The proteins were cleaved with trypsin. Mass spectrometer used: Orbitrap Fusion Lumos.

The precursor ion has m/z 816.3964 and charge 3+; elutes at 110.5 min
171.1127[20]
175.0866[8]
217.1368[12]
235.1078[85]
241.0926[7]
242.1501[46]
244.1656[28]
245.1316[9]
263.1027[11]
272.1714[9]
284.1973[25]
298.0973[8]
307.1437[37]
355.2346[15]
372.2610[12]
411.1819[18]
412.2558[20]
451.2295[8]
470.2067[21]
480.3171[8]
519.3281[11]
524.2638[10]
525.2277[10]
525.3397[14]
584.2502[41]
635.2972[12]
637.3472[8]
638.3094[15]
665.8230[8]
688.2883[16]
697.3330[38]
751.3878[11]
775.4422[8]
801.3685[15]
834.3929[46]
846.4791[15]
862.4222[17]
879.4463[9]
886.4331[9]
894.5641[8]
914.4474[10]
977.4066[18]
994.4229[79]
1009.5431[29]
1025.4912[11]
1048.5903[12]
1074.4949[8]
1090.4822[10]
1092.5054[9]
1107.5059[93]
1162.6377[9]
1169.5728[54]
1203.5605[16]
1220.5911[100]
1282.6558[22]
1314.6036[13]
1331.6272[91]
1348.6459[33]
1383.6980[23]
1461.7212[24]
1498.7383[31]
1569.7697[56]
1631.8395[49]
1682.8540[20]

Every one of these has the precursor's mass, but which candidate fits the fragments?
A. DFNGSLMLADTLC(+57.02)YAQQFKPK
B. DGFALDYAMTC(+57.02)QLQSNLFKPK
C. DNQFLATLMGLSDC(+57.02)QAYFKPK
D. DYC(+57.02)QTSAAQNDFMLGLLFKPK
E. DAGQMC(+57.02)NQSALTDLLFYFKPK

Candidate A, DFNGSLMLADTLC(+57.02)YAQQFKPK.

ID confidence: almost certain
Marked peaks: 235.11 (a2); 244.17 (y2); 263.10 (b2); 355.23 (y3-NH3); 372.26 (y3); 519.33 (y4); 775.44 (y6); 846.48 (y7); 1009.54 (y8); 1169.57 (y9); 1282.66 (y10); 1383.70 (y11); 1498.74 (y12); 1569.77 (y13); 1682.85 (y14)
Likely also present: GIIQLLC(+57.02)HLNYC(+57.02)K, 2+, precursor 816.42. Ions: 171.11 (b2); 284.20 (b3); 307.14 (y2); 412.26 (b4); 470.21 (y3); 525.34 (b5); 584.25 (y4); 697.33 (y5); 834.39 (y6); 994.42 (y7); 1048.59 (b9); 1107.51 (y8); 1162.64 (b10); 1220.59 (y9); 1348.65 (y10)